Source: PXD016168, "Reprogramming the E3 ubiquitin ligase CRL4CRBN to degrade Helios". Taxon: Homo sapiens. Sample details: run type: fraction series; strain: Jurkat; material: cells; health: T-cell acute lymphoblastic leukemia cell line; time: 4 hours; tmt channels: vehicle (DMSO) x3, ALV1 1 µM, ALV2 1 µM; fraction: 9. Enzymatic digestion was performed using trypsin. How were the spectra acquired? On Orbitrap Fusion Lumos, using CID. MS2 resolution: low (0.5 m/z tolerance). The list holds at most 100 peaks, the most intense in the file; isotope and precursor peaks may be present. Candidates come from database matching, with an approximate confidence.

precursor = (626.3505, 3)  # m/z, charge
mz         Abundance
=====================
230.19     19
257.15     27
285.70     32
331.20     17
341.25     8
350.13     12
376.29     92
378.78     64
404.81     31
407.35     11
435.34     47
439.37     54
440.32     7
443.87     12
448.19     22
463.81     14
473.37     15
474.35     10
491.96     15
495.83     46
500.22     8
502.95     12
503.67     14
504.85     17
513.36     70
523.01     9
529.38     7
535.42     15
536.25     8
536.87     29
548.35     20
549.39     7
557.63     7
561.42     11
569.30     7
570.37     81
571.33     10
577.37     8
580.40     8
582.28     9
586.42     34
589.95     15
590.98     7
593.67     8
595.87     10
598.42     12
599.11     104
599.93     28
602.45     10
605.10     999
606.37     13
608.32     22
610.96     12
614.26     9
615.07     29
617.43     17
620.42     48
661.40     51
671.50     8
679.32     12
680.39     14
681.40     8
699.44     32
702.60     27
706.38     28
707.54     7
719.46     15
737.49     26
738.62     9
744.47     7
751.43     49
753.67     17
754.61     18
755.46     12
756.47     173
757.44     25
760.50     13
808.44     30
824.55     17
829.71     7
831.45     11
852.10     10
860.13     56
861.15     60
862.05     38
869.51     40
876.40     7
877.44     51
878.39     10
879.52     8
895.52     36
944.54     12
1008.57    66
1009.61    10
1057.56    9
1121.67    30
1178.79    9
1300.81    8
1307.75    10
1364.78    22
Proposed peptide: [TMT6plex]-GNM[Oxidation]LFSLIGEGHK[TMT6plex] [0.99]
Modified residues: a TMT 6/10/11-plex tag on the N-terminus, oxidation on M3 and a TMT 6/10/11-plex tag on K13
Elemental formula: C78[13C]8H139N19[15N]2O23S
Calculated monoisotopic mass: 1876.0282 Da
Precursor error: +0.8 ppm
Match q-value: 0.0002
Observed mass: 1876.030 Da
Ions assigned:
y2²⁺: 257.15
y3²⁺: 285.70
y1: 376.29
y5²⁺: 378.78
y6²⁺: 435.34
b6-H2O²⁺: 439.37
b6²⁺: 448.19
b7-H2O²⁺: 495.83
y2: 513.36
y3: 570.37
y3 isotope: 571.33
precursor-H2O³⁺: 620.42
b4: 661.40
y4: 699.44
b12²⁺: 751.43
y5: 756.47
y5 isotope: 757.44
b5: 808.44
y6: 869.51
b6-H2O: 877.44
b6-H2O isotope: 878.39
b6: 895.52
b7: 1008.57
b7 isotope: 1009.61
b8: 1121.67
b11: 1364.78